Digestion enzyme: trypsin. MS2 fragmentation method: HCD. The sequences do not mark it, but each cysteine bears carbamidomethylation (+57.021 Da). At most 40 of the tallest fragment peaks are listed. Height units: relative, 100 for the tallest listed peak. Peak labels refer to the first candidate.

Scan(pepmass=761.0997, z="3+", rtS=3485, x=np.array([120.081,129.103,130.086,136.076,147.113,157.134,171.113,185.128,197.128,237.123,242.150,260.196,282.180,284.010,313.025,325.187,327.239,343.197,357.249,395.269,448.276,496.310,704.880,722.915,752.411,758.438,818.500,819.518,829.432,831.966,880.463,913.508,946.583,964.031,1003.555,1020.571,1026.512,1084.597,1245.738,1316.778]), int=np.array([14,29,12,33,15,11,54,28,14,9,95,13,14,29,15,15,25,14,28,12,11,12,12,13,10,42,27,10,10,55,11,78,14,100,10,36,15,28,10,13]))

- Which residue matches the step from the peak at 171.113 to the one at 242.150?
  The spacing of 71.037 matches alanine (A), whose residue mass is 71.037.

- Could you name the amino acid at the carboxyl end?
  Lysine [K].

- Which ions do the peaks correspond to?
  y1+	147.113
y2+	260.196
y4+	448.276
y8+	818.500
y9+	946.583
y12+	1245.738
y13+	1316.778
y14++	722.915
y15++	758.438
y16++	831.966
y17++	913.508
y18++	964.031
y19++	1020.571
y21++	1084.597
b2+	171.113
b3+	242.150
y1-H2O+	129.103
y1-NH3+	130.086
internal-AL-CO	157.134
internal-AL	185.128
internal-GALT	343.197
immonium F	120.081
immonium Y	136.076

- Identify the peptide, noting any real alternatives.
  IGALTYFAQADALKGTLVSTLK, probability 0.99

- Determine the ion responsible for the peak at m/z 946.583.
  For m/z 946.583, the assignment is y9+: the last 9 residues (KGTLVSTLK), charge 1+.

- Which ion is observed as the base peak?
  What appears at m/z 964.031 is y18++, namely the last 18 residues (TYFAQADALKGTLVSTLK), charge 2+.

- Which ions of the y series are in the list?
  y1, y2, y4, y8, y9, y12, y13, y14, y15, y16, y17, y18, y19 and y21.

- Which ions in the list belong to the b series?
  b2 and b3.